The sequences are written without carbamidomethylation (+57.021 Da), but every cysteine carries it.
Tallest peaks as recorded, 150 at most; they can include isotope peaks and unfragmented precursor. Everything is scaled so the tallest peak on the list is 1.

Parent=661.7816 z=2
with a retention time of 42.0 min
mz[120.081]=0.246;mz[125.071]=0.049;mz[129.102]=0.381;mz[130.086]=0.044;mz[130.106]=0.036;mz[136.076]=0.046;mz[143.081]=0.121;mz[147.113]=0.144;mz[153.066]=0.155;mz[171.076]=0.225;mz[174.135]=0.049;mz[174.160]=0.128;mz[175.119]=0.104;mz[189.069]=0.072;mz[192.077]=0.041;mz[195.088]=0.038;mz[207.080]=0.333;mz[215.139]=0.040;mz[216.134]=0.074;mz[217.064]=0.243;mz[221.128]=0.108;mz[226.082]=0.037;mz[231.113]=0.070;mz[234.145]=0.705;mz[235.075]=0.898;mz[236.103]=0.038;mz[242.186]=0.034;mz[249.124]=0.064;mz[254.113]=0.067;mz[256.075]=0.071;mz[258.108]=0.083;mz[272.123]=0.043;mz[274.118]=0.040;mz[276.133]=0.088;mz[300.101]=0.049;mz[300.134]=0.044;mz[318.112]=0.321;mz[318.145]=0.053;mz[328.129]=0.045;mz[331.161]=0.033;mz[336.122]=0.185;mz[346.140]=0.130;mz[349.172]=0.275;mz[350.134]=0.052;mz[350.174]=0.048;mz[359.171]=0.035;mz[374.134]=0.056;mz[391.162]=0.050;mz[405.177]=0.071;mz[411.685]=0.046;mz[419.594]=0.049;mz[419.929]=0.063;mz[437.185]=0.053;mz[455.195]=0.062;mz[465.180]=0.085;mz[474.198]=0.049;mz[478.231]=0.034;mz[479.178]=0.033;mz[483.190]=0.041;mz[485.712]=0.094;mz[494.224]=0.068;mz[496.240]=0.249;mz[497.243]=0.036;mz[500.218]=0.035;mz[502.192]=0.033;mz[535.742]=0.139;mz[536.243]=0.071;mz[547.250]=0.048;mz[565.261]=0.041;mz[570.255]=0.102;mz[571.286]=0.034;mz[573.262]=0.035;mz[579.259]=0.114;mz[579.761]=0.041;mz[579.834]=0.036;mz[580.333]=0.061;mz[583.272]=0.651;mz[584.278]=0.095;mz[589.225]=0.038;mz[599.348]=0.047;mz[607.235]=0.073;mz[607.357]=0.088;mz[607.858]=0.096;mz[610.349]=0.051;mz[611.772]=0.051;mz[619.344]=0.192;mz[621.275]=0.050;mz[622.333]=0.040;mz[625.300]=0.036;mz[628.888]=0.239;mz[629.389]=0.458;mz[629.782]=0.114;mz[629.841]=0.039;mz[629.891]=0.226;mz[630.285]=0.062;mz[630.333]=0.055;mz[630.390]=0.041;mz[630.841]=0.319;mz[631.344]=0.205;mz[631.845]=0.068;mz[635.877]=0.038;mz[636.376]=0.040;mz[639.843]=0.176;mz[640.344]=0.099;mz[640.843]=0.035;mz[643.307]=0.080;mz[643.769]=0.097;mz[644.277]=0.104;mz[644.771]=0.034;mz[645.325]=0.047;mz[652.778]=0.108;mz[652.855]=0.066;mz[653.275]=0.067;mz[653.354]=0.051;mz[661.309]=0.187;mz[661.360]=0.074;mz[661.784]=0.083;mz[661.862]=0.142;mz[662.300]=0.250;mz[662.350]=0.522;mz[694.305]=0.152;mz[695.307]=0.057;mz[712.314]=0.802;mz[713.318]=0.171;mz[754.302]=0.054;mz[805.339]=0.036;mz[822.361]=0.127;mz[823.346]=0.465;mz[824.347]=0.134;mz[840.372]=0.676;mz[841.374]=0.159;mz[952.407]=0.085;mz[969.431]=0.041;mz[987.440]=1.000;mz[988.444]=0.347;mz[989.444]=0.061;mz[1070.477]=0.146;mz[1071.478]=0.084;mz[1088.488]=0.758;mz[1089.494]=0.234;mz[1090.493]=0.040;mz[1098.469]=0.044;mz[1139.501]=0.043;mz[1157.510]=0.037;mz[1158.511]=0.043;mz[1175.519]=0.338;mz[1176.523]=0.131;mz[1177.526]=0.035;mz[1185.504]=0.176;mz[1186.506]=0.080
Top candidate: M(+15.99)STFQESFDSK, probability 0.99
Chemical formula: C56H83N13O22S | Calculated monoisotopic mass: 1321.5496 Da | Share of listed intensity explained: 65% | Cleavages seen: 10 of 10 | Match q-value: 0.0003 | Species: Candida albicans | Neutral mass: 1321.549 Da
Marked peaks: 120.08 F immonium, 129.10 y1-18, 130.09 y1-17, 130.11 y1-18 13C, 147.11 y1, 171.08 b2-64, 207.08 a2, 216.13 y2-18, 217.06 b2-18, 221.13 int. TF-28, 231.11 int. TF-18, 234.15 y2, 235.08 b2, 249.12 int. TF, 258.11 int. QE, 272.12 b3-64, 276.13 int. FQ, 318.11 b3-18, 331.16 y3-18, 336.12 b3, 349.17 y3, 350.13 int. SFD, 350.17 y3 13C, 405.18 int. FQE, 411.69 y7-18^2, 455.20 a4, 465.18 b4-18, 478.23 y4-18, 479.18 int. ESFD, 483.19 b4, 485.71 y8-17^2, 494.22 y8^2, 496.24 y4, 497.24 y4 13C, 535.74 y9-18^2, 536.24 y9-18^2 13C, 547.25 b5-64, 565.26 y5-18, 579.26 y10-18^2, 579.76 y10-18^2 13C, 583.27 y5, 584.28 y5 13C, 629.78 prec-64^2, 630.29 prec-64^2 13C, 652.78 prec-18^2, 653.28 prec-18^2 13C, 661.78 prec^2, 694.31 y6-18, 695.31 y6-18 13C, 712.31 y6, 713.32 y6 13C, 822.36 y7-18, 823.35 y7-17, 824.35 y7-17 13C, 840.37 y7, 841.37 y7 13C, 969.43 y8-18, 987.44 y8, 988.44 y8 13C, 989.44 y8 13C2, 1070.48 y9-18, 1071.48 y9-18 13C, 1088.49 y9, 1089.49 y9 13C, 1090.49 y9 13C2, 1157.51 y10-18, 1158.51 y10-18 13C, 1175.52 y10, 1176.52 y10 13C, 1177.53 y10 13C2

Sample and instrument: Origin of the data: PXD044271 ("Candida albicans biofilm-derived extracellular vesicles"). The material is from Candida albicans. The sample: strain: SC5314; material: biofilm-derived extracellular vesicles; medium: RPMI 1640 with HEPES; time: 48 h biofilm growth. The proteins were cleaved with trypsin. The mass spectrometer was Q Exactive HF.